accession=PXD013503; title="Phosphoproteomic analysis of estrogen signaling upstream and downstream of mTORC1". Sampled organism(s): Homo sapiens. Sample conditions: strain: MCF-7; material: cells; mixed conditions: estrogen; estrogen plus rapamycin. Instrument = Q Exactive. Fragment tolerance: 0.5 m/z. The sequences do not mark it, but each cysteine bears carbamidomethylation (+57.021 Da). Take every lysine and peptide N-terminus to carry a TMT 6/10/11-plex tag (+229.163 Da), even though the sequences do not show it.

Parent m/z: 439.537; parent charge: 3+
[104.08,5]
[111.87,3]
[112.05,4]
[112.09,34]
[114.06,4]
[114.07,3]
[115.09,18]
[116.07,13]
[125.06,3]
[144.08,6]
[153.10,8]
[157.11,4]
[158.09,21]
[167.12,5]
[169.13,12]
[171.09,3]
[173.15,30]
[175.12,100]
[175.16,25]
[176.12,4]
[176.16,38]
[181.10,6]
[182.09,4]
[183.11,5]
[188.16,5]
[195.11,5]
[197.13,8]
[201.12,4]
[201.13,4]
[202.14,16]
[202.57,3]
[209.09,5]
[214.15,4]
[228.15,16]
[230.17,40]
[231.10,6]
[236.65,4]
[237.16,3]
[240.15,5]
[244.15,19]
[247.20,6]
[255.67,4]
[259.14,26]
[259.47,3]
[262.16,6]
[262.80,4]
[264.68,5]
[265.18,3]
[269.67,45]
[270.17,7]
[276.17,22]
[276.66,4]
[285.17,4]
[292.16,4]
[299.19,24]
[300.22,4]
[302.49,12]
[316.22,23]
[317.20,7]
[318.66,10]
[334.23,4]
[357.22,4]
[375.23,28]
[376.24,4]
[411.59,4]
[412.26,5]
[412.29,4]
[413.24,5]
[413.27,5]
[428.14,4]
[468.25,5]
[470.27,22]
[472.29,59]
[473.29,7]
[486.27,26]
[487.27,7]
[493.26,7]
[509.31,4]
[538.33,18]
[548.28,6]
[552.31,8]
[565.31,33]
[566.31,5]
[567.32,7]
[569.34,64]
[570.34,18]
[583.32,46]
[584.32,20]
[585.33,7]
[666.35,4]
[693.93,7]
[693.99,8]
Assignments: 175.12 -> y1, 262.16 -> y2, 375.23 -> y3, 472.29 -> y4, 158.09 -> y1-NH3, 244.15 -> y2-H2O, 376.24 -> y3 isotope
Best match: DQY[+79.9663]EPISR
P(correct): 80%
Other possibilities: DQYEPIS[+79.9663]R (10%)
Localization is not certain.
Neutral mass: 1315.589 Da